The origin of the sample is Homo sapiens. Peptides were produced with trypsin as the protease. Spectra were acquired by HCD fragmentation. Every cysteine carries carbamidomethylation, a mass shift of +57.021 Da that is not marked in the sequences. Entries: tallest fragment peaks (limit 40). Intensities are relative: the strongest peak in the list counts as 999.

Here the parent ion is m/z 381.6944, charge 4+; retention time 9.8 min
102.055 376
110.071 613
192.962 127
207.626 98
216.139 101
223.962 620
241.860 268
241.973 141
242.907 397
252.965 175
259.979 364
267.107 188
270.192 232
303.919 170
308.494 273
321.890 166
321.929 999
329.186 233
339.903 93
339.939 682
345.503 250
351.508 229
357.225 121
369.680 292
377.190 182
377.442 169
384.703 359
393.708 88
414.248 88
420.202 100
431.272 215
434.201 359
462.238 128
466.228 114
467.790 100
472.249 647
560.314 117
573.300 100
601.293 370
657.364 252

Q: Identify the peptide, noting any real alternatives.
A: RLSDEHEPEQRK
Match confidence: 0.99

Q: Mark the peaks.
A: 431.272 -> y3+, 216.139 -> y3++, 560.314 -> y4+, 657.364 -> y5+, 329.186 -> y5++, 393.708 -> y6++, 462.238 -> y7++, 308.494 -> y7+++, 351.508 -> y8+++, 270.192 -> b2+, 357.225 -> b3+, 472.249 -> b4+, 601.293 -> b5+, 369.680 -> b6++, 434.201 -> b7++, 414.248 -> y3-NH3+, 207.626 -> y3-NH3++, 384.703 -> y6-H2O++, 573.300 -> a5+, 377.190 -> precursor-H2O++++, 267.107 -> int EH, 102.055 -> immonium E, 110.071 -> immonium H, 377.442 -> precursor-H2O++++ isotope

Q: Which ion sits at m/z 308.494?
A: It is y7+++ at m/z 308.494: the last 7 residues (HEPEQRK), charge 3+.